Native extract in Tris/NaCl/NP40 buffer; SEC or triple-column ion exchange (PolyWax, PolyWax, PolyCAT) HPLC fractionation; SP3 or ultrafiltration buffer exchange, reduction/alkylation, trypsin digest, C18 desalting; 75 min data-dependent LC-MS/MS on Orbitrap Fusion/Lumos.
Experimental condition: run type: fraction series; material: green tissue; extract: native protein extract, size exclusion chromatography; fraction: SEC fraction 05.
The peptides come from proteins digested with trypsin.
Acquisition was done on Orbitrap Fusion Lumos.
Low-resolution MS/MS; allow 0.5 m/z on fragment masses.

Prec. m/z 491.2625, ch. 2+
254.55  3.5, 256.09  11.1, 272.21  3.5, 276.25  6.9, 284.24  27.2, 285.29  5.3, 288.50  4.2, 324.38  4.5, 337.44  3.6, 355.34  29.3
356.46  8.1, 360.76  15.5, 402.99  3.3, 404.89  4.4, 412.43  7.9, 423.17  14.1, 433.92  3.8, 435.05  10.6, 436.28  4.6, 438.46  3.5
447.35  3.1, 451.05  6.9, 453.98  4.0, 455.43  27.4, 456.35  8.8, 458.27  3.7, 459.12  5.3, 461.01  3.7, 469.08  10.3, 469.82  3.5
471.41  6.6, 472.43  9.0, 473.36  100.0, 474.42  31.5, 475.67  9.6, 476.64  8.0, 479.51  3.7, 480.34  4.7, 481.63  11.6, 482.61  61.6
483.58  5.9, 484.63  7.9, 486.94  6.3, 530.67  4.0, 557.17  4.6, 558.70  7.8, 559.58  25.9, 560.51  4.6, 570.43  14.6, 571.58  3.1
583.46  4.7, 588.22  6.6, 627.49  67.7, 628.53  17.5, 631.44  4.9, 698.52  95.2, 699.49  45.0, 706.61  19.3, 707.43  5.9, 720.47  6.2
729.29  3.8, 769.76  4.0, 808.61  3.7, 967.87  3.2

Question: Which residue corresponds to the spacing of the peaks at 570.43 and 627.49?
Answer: Observed difference: 57.06. Matching residue: glycine (G). Residue mass: 57.02.

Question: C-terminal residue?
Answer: It is arginine (R).

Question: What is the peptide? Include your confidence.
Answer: (+42.01)-AGIAGFFTR [0.99]

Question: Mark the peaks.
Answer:
276.25  y2
284.24  b3
355.34  b4
356.46  b4 iso1
412.43  b5
435.05  y8^2
482.61  precursor-H2O^2
570.43  y4
571.58  y4 iso1
627.49  y5
628.53  y5 iso1
698.52  y6
699.49  y6 iso1
706.61  b7
707.43  b7 iso1

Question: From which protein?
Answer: PH domain-containing protein (SELMODRAFT_169402, D8RAA6), residues 2 to 10.

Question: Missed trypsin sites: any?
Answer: No site was missed.

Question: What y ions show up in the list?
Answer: y2, y4, y5, y6 and y8.

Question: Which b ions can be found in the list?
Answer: b3, b4, b5 and b7.